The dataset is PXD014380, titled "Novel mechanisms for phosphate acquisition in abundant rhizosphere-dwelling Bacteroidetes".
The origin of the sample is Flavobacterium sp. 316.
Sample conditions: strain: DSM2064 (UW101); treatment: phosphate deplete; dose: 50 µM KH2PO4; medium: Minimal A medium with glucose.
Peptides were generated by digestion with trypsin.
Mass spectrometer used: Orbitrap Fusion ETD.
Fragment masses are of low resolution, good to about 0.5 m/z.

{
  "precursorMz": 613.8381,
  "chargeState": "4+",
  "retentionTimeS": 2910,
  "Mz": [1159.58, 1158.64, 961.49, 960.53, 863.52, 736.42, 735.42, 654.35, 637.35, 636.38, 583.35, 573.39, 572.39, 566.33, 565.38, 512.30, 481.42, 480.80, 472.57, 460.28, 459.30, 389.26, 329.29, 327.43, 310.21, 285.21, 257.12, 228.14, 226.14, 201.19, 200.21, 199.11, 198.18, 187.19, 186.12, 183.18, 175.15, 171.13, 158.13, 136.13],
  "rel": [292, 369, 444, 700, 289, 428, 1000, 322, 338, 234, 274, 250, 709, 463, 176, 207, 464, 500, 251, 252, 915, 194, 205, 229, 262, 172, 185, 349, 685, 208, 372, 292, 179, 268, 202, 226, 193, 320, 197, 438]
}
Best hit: no reliable match